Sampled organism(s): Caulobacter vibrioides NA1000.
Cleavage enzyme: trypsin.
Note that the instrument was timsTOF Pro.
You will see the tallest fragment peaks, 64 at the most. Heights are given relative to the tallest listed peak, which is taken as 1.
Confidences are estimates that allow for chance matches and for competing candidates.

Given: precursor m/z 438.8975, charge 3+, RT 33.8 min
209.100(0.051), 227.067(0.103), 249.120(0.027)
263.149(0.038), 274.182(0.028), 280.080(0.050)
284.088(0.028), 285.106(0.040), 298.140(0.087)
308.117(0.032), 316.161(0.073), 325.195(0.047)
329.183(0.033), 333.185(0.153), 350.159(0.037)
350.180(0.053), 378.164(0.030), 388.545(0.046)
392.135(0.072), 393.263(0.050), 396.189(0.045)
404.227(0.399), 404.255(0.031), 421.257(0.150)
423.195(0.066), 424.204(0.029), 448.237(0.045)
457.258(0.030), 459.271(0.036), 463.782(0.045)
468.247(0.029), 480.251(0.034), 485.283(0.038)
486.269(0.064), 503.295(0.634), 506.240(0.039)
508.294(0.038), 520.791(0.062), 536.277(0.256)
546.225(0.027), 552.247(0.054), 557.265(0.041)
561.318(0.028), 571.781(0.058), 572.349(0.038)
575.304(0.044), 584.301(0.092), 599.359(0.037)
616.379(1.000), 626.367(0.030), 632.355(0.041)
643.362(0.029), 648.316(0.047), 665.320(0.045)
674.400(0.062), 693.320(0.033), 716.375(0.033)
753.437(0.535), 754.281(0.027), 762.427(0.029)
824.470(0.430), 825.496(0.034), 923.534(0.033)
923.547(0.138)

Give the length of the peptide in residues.
12 residues.

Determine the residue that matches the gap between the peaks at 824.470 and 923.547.
The step is 99.077; valine (V) has residue mass 99.068 and matches it.

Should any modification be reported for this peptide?
No, nothing to report.

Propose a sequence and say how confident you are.
FEDVAHLVAGTR (very high)

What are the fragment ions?
a2	249.120
y3-NH3	316.161
int(VAGT)	329.183
y3	333.185
b6(2+)	350.159
y4	404.227
int(VAHL)	421.257
y5-H2O	485.283
y5-NH3	486.269
y5	503.295
y11-H2O(2+)	575.304
y6-NH3	599.359
y6	616.379
y7	753.437
y8	824.470
y9	923.547

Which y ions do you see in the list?
y3, y4, y5, y6, y7, y8 and y9.